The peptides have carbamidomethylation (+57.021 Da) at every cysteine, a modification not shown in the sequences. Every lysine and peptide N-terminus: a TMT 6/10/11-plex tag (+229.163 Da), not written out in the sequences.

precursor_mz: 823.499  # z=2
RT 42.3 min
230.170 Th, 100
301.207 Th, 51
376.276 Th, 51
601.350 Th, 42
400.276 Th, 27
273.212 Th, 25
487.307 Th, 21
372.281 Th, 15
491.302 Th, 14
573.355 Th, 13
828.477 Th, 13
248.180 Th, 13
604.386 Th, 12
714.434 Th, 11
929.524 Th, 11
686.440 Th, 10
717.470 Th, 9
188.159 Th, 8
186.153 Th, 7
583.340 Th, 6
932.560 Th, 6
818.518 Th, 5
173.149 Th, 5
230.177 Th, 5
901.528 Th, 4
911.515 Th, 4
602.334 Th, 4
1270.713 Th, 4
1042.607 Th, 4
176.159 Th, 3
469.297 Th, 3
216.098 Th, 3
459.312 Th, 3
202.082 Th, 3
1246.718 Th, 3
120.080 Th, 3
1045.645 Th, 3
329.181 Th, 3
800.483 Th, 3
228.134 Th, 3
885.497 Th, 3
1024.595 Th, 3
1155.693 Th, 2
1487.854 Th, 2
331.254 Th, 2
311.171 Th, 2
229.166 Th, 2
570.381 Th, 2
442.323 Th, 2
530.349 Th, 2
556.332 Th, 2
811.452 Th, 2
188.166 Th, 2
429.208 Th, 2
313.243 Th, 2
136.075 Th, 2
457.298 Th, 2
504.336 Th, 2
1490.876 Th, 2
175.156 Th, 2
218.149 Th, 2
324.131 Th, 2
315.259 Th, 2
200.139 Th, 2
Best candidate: AVSNINTLLDK, 0.99
Theoretical neutral mass: 1644.9816 Da
Explained intensity: 86%
Bonds covered: 10 of 10
Source protein: E3 ubiquitin-protein ligase UBR4 (Ubr4, Q2TL32)
Species: Rattus norvegicus
Neutral mass: 1644.983 Da
Stretches of unproven order: none
What each peak is:
200.139  internal NI-CO
202.082  internal SN
216.098  internal NT
228.134  internal NI
230.170  intact tag
273.212  a1
301.207  b1
311.171  internal INT-H2O
329.181  internal INT
372.281  a2
376.276  y1
400.276  b2
429.208  internal SNIN
459.312  a3
469.297  b3-H2O
487.307  b3
491.302  y2
573.355  a4
583.340  b4-H2O
601.350  b4
604.386  y3
686.440  a5
714.434  b5
717.470  y4
800.483  a6
811.452  b6-NH3
818.518  y5
828.477  b6
901.528  a7
911.515  b7-H2O
929.524  b7
932.560  y6
1024.595  b8-H2O
1042.607  b8
1045.645  y7
1155.693  b9
1246.718  y9
1270.713  b10

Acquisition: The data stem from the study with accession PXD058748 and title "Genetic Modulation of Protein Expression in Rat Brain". Origin (species): Rattus norvegicus. Sample details: material: whole brain. Digested with trypsin. The measurements used Orbitrap Fusion as the mass spectrometer and HCD for fragmentation.